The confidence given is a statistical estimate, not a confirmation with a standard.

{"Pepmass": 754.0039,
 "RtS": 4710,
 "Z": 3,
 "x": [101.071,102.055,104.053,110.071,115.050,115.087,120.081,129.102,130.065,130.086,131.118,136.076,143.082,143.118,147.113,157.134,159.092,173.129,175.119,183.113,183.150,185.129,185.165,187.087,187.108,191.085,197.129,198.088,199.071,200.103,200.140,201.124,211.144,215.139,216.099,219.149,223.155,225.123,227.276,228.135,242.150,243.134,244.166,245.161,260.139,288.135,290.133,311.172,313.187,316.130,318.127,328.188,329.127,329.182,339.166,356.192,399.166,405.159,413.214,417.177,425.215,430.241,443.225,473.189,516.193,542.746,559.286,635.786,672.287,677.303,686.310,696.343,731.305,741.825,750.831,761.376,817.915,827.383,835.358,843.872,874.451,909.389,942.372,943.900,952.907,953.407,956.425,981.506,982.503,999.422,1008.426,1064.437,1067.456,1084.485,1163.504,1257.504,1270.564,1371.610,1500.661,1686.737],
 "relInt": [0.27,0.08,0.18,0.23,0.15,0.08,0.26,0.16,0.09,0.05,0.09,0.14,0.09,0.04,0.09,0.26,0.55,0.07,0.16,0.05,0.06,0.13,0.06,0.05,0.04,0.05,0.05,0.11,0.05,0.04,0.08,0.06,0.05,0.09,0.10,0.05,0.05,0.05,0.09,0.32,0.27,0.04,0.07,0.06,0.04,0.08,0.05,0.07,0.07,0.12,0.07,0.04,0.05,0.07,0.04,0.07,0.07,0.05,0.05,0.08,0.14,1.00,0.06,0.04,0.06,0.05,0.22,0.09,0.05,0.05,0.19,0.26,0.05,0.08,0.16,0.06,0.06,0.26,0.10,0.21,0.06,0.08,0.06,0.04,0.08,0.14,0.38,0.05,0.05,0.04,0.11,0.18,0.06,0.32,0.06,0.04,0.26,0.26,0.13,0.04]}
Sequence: [+43.0058]-ALQSMWETWQEMHEPGTR (80%)
Observed mass: 2258.990 Da
Peak identities: 101.071 (Imm-Q), 102.055 (Imm-E), 104.053 (Imm-M), 110.071 (Imm-H), 115.050 (b1), 159.092 (Imm-W), 175.119 (y1), 198.088 (internal QS-18), 200.140 (a2), 216.099 (internal QS), 228.135 (b2), 242.150 (internal LQ), 260.139 (internal TW-28), 288.135 (internal TW), 290.133 (internal MW-28), 311.172 (internal LQS-18), 316.130 (internal WE), 318.127 (internal MW), 329.182 (internal LQS), 339.166 (b3-17), 356.192 (b3), 399.166 (internal WET-18), 405.159 (internal SMW), 413.214 (y4-17), 417.177 (internal WET), 425.215 (b4-18), 430.241 (y4), 443.225 (b4), 542.746 (y9^2+), 559.286 (y5), 635.786 (y10^2+), 677.303 (y11-18^2+), 686.310 (y11^2+), 696.343 (y6), 741.825 (y12-18^2+), 750.831 (y12^2+), 827.383 (y7), 835.358 (y13-17^2+), 843.872 (y13^2+), 909.389 (y14^2+), 943.900 (y15-18^2+), 952.907 (y15^2+), 953.407 (y15^2+ isotope), 956.425 (y8), 1008.426 (y16-17^2+), 1067.456 (y9-17), 1084.485 (y9), 1270.564 (y10), 1371.610 (y11), 1500.661 (y12), 1686.737 (y13)

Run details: The peptides result from digestion with trypsin. Fragmentation method: HCD.